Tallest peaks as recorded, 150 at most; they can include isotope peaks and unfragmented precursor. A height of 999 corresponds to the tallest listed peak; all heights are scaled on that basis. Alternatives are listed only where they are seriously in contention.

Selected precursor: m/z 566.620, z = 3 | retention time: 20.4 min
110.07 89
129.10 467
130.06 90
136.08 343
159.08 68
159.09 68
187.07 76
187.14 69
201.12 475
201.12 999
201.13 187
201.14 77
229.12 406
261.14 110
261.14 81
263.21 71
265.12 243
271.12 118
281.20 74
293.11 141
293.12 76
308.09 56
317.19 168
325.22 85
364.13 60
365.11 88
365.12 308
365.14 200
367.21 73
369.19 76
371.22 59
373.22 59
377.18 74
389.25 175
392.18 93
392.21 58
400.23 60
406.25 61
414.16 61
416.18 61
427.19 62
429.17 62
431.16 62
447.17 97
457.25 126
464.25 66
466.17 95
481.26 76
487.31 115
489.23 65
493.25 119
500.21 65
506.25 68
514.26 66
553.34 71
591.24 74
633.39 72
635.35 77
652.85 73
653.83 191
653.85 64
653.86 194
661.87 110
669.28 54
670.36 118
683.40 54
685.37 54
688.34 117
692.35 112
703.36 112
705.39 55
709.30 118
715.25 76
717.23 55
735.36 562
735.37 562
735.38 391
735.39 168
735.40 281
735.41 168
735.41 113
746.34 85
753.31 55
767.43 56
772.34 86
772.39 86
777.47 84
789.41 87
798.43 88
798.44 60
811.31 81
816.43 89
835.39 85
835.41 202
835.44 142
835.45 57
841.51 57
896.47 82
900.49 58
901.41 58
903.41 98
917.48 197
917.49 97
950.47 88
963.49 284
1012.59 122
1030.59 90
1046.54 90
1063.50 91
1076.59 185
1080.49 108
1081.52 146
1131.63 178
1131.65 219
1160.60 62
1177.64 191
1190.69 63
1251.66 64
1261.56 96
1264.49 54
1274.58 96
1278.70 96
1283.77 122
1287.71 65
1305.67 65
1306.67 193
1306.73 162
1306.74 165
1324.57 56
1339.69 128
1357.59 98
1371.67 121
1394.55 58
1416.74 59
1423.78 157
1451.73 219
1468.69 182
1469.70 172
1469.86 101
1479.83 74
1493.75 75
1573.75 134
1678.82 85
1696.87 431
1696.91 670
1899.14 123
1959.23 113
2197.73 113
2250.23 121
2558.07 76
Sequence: DIYETLKSNNMKLE (confident)
Modifications: none; Formula: C73H120N18O26S; Theoretical neutral mass: 1696.8342 Da; Cleavages seen: 9 of 13; Observed mass: 1696.838 Da
Assigned peaks: imm Y = 136.08; a_2 = 201.12; b_2 = 229.12; y_2 = 261.14; y_3 = 389.25; b_3 = 392.18; internal SNNM = 447.17; y_11(2+) = 653.83; b_6 = 735.36; y_12(2+) = 735.37; y_7 = 835.39; b_8 = 950.47; y_8 = 963.49; b_9-H2O = 1046.54; y_9 = 1076.59; y_10-NH3 = 1160.60; y_10 = 1177.64; y_11 = 1306.67; y_12-H2O = 1451.73

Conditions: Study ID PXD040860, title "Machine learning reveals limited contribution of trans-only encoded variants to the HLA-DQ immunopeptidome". In terms of species, the sample is from Homo sapiens. The sample: run type: fraction series; strain: IHW09004; material: HLA-homozygous B lymphoblastoid cells; medium: RPMI with 15% fetal bovine serum and sodium pyruvate; extract: HLA-DQ-bound peptides (SPVL3 antibody affinity eluate); fraction: RP-HPLC fraction 21. Was there a digestion step? No, the peptides were measured without protease treatment. Instrument of acquisition: TripleTOF 5600.